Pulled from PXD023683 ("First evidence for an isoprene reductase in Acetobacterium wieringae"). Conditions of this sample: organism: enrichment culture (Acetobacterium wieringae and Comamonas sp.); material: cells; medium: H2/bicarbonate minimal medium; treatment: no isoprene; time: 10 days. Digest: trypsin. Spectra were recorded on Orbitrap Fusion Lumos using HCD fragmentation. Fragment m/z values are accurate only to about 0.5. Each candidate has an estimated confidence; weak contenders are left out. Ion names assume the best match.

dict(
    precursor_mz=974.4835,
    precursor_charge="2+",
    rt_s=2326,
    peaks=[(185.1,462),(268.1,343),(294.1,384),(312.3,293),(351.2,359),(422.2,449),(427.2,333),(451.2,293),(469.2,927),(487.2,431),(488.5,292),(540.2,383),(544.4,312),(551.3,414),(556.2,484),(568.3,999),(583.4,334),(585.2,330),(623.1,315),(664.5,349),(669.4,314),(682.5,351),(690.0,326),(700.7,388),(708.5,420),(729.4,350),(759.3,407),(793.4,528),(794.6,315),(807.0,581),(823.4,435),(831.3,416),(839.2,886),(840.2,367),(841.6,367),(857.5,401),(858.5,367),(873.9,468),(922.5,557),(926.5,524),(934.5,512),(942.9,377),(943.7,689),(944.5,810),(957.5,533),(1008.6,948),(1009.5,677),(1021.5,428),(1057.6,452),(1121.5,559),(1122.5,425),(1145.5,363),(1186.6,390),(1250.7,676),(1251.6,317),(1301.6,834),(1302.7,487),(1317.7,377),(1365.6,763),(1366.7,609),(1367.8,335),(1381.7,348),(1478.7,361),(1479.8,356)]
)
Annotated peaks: 185.1 [b2]; 294.1 [y2]; 351.2 [y3]; 422.2 [y4]; 551.3 [y5]; 583.4 [b6]; 793.4 [y7]; 922.5 [b9-H2O]; 1008.6 [y9]; 1009.5 [y9 M+1]; 1121.5 [y10]; 1122.5 [y10 M+1]; 1250.7 [y11]; 1251.6 [y11 M+1]; 1365.6 [y12]; 1366.7 [y12 M+1]; 1478.7 [y13]; 1479.8 [y13 M+1]
Plausible peptides: {"ALSPTIDEISQELEAGM[Oxidation]K": "99%"}
Modified residues: oxidation on M17; Calculated mass: 1946.9507 Da; Precursor error: +0.9 ppm; Backbone bonds with an ion: 11 of 17; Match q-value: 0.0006; Observed mass: 1946.952 Da; Order not shown by the fragments: A1-L2, S3-T5, S10-Q11, E12-L13, M17-K18